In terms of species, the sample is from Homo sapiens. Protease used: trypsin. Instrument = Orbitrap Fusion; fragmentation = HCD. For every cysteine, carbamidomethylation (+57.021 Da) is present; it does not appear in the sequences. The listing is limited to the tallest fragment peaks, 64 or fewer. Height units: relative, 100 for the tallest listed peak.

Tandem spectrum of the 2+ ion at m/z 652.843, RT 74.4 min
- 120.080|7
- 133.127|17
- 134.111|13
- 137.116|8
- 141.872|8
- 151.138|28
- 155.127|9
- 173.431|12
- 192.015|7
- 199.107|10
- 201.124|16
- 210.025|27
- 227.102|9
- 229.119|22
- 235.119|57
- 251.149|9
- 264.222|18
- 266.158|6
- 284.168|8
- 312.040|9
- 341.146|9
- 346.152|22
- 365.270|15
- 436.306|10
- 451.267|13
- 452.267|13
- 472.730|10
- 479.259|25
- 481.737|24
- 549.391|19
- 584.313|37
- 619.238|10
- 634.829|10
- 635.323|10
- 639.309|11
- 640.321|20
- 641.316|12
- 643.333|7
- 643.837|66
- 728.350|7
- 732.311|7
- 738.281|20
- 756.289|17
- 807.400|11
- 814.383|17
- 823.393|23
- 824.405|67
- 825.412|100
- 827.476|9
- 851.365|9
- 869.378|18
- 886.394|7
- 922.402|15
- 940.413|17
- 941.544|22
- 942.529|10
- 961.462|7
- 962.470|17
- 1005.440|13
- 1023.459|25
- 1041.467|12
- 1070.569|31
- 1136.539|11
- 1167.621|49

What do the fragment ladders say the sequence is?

Neutral mass 1303.671 Da (precursor m/z 652.843, 2+).

y ions: C-terminus first, starting mass water plus a proton (19.018):
y1 151.138: +132.120 = K(+4.03)
y2 264.222: +113.084 = L/I
y3 365.270: +101.048 = T
y4 436.306: +71.036 = A
y5 549.391: +113.085 = L/I
y7 827.476: +278.085 = tentatively D + Y, or M + M(+15.99), order unknown
y9 1070.569: +243.093 = tentatively D + Q, or E + N, or G + W, order unknown
y10 1167.621: +97.052 = P
MH+ - last y ion: 137.06 = H

From the N-terminus, the b series, with one proton (1.007) as its origin:
b2 235.119: +234.112 = tentatively A + Y, or F + S, or H + P, order unknown
b? 756.289: +521.170 = an open gap
b? 869.378: +113.089 = L/I
b? 940.413: +71.035 = A
b? 1041.467: +101.054 = T
Mass difference, last b ion to MH+ minus H2O: 245.20 = an open gap

Sequence with mass gaps: HP(243.093 Da)(278.085 Da)LATLK(+4.03). Each L may be isoleucine.

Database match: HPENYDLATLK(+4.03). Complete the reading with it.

243.093 = EN (calculated 243.086)
278.085 = YD (calculated 278.090)
The whole peptide comes to 1303.671 Da, against 1303.671 measured.

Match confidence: 99%
Interpreted peaks:
151.138  y1
264.222  y2
365.270  y3
436.306  y4
549.391  y5
827.476  y7
1070.569  y9
1167.621  y10
584.313  y10++
235.119  b2
756.289  b6
869.378  b7
940.413  b8
1041.467  b9
133.127  y1-H2O
134.111  y1-NH3
346.152  b3-H2O
738.281  b6-H2O
851.365  b7-H2O
922.402  b8-H2O
1023.459  b9-H2O
1136.539  b10-H2O
643.837  parent-H2O++
199.107  PE-CO internal
201.124  DL-CO internal
227.102  PE internal
229.119  DL internal
341.146  PEN internal
619.238  PENYD internal